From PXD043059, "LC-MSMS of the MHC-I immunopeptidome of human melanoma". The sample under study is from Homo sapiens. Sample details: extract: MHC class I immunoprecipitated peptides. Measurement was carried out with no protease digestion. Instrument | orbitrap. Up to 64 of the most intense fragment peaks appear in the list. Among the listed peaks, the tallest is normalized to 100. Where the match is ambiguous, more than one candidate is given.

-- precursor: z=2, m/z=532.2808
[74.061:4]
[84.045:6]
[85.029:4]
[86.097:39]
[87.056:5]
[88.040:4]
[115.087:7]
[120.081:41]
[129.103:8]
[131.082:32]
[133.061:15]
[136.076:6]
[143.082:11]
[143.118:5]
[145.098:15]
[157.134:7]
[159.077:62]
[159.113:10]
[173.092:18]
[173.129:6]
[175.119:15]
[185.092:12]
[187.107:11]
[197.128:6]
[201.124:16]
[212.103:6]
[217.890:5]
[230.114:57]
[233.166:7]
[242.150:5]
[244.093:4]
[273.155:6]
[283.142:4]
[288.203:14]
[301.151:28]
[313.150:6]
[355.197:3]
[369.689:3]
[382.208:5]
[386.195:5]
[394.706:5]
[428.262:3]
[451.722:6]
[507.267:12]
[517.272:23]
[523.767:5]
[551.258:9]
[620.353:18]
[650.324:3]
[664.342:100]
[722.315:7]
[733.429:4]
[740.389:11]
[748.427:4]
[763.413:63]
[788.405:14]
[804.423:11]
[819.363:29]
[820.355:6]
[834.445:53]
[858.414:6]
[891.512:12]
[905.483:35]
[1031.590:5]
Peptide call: SAAAVFNDRL
Match confidence: 99%
PTMs: none
Formula: C46H74N14O15
Bond coverage: 6 of 9
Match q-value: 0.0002
Order not fixed by the main ion series: S1-A2, N7-D8, R9-L10
Matched peaks: 288.203 -> y2 +RL | 517.272 -> y4 +ND | 664.342 -> y5 +F | 763.413 -> y6 +V | 382.208 -> y6^2 | 834.445 -> y7 +A | 905.483 -> y8 +A | 159.077 -> b2 +SA | 230.114 -> b3 +A | 301.151 -> b4 +A | 212.103 -> b3-18 | 283.142 -> b4-18 | 131.082 -> a2 | 273.155 -> a4 | 523.767 -> parent-17^2 | 115.087 -> int AA-28 | 143.082 -> int AA | 242.150 -> int AAV | 86.097 -> imm(L/I) | 87.056 -> imm(N) | 88.040 -> imm(D) | 120.081 -> imm(F)